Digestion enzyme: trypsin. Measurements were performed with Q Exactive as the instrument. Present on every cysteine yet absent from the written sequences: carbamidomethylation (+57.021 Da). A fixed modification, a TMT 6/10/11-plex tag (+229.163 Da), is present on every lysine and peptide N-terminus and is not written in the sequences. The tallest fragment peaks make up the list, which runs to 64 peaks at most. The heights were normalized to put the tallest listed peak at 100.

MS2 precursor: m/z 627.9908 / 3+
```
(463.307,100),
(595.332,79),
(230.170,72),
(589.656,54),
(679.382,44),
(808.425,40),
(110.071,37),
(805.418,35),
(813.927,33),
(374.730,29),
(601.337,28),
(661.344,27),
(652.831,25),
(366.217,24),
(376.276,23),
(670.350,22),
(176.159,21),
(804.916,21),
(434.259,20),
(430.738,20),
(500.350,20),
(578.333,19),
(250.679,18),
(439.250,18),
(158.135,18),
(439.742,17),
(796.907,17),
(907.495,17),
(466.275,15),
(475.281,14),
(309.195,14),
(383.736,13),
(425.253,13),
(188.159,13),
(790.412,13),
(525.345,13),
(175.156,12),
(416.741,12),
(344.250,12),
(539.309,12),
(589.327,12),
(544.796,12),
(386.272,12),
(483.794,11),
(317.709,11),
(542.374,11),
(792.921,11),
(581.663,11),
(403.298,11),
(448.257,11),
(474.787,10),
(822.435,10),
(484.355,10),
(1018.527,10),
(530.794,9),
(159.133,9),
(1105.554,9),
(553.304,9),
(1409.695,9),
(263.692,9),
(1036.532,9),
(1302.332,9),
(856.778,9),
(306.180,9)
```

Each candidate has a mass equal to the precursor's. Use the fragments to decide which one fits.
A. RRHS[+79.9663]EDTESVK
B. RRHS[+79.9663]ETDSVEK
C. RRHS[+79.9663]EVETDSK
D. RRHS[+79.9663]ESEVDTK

C, i.e. RRHS[+79.9663]EVETDSK.

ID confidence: almost certain, 99%
What each peak is: 110.07 = imm H; 230.17 = whole tag; 374.73 = b4-H3PO4²⁺; 376.28 = y1; 386.27 = b1; 439.25 = b5-H3PO4²⁺; 463.31 = y2; 525.35 = b2-NH3; 542.37 = b2; 553.30 = b7-H3PO4²⁺; 578.33 = y3; 595.33 = parent-H3PO4³⁺; 661.34 = b9-H3PO4²⁺; 679.38 = y4; 790.41 = y5-H2O; 808.43 = y5; 907.50 = y6; 1018.53 = y7-H2O; 1036.53 = y7; 1105.55 = y8-H3PO4